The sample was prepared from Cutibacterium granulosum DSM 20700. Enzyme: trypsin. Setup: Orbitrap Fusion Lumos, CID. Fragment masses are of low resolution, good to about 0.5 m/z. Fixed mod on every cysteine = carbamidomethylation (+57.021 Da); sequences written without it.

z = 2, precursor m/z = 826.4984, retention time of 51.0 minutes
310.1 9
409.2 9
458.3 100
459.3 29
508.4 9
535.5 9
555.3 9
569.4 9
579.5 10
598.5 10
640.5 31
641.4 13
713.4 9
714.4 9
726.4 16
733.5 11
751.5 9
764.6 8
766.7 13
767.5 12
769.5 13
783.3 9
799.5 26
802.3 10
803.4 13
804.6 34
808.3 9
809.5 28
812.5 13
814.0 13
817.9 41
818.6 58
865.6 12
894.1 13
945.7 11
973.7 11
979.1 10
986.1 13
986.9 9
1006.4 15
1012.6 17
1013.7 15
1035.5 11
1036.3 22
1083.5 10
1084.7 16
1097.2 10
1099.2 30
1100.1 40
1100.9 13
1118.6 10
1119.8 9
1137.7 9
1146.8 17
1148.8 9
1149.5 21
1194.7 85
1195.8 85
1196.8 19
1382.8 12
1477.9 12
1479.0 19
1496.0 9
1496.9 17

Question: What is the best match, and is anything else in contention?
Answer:
- RIVVTAPQLTDIVAR: confident

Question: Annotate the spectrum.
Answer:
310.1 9 unassigned
409.2 9 unassigned
458.3 100 y4
459.3 29 y4 iso1
508.4 9 unassigned
535.5 9 unassigned
555.3 9 y5-H2O
569.4 9 b5
579.5 10 unassigned
598.5 10 unassigned
640.5 31 b6
641.4 13 b6 iso1
713.4 9 unassigned
714.4 9 unassigned
726.4 16 unassigned
733.5 11 unassigned
751.5 9 unassigned
764.6 8 unassigned
766.7 13 unassigned
767.5 12 unassigned
769.5 13 y7-H2O
783.3 9 unassigned
799.5 26 unassigned
802.3 10 unassigned
803.4 13 unassigned
804.6 34 unassigned
808.3 9 unassigned
809.5 28 unassigned
812.5 13 unassigned
814.0 13 unassigned
817.9 41 prec-H2O²⁺
818.6 58 unassigned
865.6 12 b8
894.1 13 unassigned
945.7 11 unassigned
973.7 11 unassigned
979.1 10 unassigned
986.1 13 unassigned
986.9 9 unassigned
1006.4 15 unassigned
1012.6 17 y9
1013.7 15 unassigned
1035.5 11 unassigned
1036.3 22 unassigned
1083.5 10 y10
1084.7 16 unassigned
1097.2 10 unassigned
1099.2 30 unassigned
1100.1 40 unassigned
1100.9 13 unassigned
1118.6 10 unassigned
1119.8 9 unassigned
1137.7 9 unassigned
1146.8 17 unassigned
1148.8 9 unassigned
1149.5 21 unassigned
1194.7 85 b11
1195.8 85 unassigned
1196.8 19 unassigned
1382.8 12 y13
1477.9 12 b14
1479.0 19 unassigned
1496.0 9 y14
1496.9 17 unassigned

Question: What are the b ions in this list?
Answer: b5, b6, b8, b11 and b14.

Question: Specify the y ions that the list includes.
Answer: y4, y9, y10, y13 and y14.